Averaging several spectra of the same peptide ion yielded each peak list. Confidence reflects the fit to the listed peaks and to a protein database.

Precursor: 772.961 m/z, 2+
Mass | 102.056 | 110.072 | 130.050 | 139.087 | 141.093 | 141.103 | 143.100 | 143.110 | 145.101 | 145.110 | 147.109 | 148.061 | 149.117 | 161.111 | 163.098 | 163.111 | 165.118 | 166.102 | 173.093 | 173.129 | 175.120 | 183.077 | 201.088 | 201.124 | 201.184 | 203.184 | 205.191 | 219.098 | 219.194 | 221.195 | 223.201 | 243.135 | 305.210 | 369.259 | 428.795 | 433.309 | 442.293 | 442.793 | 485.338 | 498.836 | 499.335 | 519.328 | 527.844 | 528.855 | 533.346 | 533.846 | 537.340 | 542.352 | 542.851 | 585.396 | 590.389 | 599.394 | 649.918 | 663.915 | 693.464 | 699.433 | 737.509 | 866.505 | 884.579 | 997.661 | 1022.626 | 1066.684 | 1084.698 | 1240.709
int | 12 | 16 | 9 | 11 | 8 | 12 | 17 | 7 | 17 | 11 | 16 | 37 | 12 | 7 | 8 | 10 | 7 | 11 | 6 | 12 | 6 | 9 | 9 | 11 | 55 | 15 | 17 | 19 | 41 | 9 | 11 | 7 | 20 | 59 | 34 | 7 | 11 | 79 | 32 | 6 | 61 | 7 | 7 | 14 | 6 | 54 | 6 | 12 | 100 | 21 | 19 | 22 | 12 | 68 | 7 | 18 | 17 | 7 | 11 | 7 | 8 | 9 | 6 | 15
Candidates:
* [+304.2054]-K[+304.2054]FISIEAE (prob. 99%)
Calculated monoisotopic mass: 1543.9071 Da; Stretches of unproven order: none
Marked peaks:
102.056 → imm(E)
130.050 → y1-H2O
148.061 → y1
201.088 → y2-H2O
219.098 → y2
305.210 → cleaved tag
533.846 → b4-H2O^2
542.851 → b4^2
590.389 → b5-H2O^2
599.394 → b5^2
663.915 → b6^2
699.433 → b7^2
737.509 → b1
884.579 → b2
997.661 → b3
1066.684 → b4-H2O
1084.698 → b4

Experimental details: The sample was prepared from Escherichia coli. Frag. method: HCD.